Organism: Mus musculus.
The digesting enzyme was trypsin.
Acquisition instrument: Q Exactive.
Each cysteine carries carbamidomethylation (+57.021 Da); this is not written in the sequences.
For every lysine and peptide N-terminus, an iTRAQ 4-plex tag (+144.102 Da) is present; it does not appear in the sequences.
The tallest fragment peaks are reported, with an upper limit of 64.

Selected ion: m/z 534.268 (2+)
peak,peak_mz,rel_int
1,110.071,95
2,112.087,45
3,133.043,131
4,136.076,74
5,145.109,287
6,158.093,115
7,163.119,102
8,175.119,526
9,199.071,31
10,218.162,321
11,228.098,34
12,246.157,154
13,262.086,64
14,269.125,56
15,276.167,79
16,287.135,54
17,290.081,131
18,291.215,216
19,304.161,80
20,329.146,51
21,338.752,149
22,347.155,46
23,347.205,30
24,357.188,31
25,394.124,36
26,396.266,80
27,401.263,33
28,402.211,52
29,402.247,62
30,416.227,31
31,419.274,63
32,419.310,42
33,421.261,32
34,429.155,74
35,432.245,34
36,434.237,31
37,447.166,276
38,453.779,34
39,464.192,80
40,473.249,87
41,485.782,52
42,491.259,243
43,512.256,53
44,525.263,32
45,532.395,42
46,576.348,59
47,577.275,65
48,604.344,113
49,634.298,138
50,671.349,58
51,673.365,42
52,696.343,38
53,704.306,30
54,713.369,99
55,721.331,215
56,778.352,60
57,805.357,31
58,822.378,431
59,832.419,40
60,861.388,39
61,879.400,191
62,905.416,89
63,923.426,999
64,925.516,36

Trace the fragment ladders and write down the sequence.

With m/z 534.268 and charge 2+, the precursor has a neutral mass of 1066.521 Da.

Starting from water plus a proton (19.018), the y series reads from the C-terminus:
y1 175.119: +156.101 = R
y2 304.161: +129.042 = E
y3 464.192: +160.031 = C(+57.02)
y4 577.275: +113.083 = L/I
y5 634.298: +57.023 = G
y6 721.331: +87.033 = S
y7 822.378: +101.047 = T
Mass difference, last y ion to MH+: 245.15 = T with the terminal +144.10

Starting from a proton (1.007), the b series reads from the N-terminus:
b1 246.157: +245.150 = T with the terminal +144.10
b2 347.205: +101.048 = T
b3 434.237: +87.032 = S
b4 491.259: +57.022 = G
b5 604.344: +113.085 = L/I
MH+ less water exceeds the last b ion by 445.17, corresponding to a gap that this step does not resolve

The matched sequence, TTSGICER, has a theoretical mass of 1066.520 Da. These steps cannot tell L from I.

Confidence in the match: 99%
Peak identities: y1+ (175.119); y2+ (304.161); y3+ (464.192); y4+ (577.275); y5+ (634.298); y6+ (721.331); y7+ (822.378); b1+ (246.157); b2+ (347.205); b3+ (434.237); b4+ (491.259); b5+ (604.344); y1-NH3+ (158.093); y2-NH3+ (287.135); y3-NH3+ (447.166); y6-NH3+ (704.306); y7-NH3+ (805.357); b3-H2O+ (416.227); b4-H2O+ (473.249); a1+ (218.162); a5+ (576.348); precursor-H2O++ (525.263); internal CE-CO (262.086); internal CE (290.081); immonium R-NH3 (112.087); immonium C(cam) (133.043); intact tag (145.109)